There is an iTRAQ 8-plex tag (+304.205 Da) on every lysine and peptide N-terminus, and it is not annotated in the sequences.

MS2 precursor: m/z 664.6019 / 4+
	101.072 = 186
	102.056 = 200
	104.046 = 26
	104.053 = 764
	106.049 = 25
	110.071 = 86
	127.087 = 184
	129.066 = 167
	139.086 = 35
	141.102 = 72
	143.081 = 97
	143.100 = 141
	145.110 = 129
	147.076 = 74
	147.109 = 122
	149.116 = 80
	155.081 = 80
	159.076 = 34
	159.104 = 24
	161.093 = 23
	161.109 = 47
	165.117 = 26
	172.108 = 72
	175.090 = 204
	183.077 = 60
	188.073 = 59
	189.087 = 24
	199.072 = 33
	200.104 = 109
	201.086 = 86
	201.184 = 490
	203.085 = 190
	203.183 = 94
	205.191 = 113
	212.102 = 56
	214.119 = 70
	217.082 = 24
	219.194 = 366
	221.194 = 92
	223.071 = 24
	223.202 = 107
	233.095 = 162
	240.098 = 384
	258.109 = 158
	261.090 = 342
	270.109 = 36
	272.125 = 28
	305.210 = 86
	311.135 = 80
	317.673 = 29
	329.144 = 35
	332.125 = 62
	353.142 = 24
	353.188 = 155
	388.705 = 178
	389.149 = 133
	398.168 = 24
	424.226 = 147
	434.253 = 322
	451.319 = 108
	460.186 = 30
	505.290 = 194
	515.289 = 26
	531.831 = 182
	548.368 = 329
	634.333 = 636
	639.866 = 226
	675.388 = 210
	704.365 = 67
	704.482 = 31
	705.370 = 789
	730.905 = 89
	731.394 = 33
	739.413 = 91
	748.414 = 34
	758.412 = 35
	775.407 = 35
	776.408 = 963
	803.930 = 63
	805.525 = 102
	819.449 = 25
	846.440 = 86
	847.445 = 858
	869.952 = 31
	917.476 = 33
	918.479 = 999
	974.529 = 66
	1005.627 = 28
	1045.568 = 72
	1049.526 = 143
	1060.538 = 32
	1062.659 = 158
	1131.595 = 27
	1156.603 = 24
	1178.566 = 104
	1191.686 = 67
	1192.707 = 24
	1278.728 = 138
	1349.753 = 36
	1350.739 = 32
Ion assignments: 451.32 = y(1) | 548.37 = y(2) | 805.53 = y(4) | 1005.63 = y(6) | 1062.66 = y(7) | 531.83 = y(7)++ | 1191.69 = y(8) | 1278.73 = y(9) | 639.87 = y(9)++ | 1349.75 = y(10) | 675.39 = y(10)++ | 739.41 = y(11)++ | 803.93 = y(12)++ | 434.25 = b(1) | 505.29 = b(2) | 634.33 = b(3) | 705.37 = b(4) | 776.41 = b(5) | 847.45 = b(6) | 918.48 = b(7) | 1049.53 = b(8) | 1178.57 = b(9) | 730.91 = y(11)-NH3++ | 748.41 = a(5) | 819.45 = a(6) | 143.08 = internal AA | 159.08 = internal AS | 172.11 = internal QA-CO | 175.09 = internal AM-CO | 183.08 = internal AE-H2O | 189.09 = internal SE-CO | 199.07 = internal SE-H2O | 200.10 = internal QA | 201.09 = internal AE | 203.09 = internal AM | 214.12 = internal AAA | 217.08 = internal SE | 233.10 = internal ME-CO | 240.10 = internal EQ-H2O | 258.11 = internal EQ | 261.09 = internal ME | 272.13 = internal AEA | 311.14 = internal EQA-H2O | 329.14 = internal EQA | 332.13 = internal AME | 389.15 = internal MEQ | 460.19 = internal AMEQ | 101.07 = immonium Q | 102.06 = immonium E | 104.05 = immonium M | 305.21 = whole tag
Ranking:
- EAEAAAAMEQASEGSLTRPK (confidence 99%)
Molecular formula: C97[13C]14H187N31[15N]2O39S
Calculated mass: 2654.3795 Da
Intensity explained: 73%
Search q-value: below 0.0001
Protein: Complexin-1 (CPLX1, A0A3Q1ENJ0)
Position in protein: 79-98
Protein's organism: Acanthochromis polyacanthus

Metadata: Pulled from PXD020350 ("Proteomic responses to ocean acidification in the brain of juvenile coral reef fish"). In terms of species, the sample is from Acanthochromis polyacanthus. Sample conditions: material: whole brain; time: juvenile, 5 weeks old; extract: protein, tryptic peptides, SCX fractionated; mixed channels: control and elevated CO2 (short-term, long-term, inter-generational) for sensitive and tolerant parental phenotypes. Digest: trypsin. Instrument of acquisition: Q Exactive HF.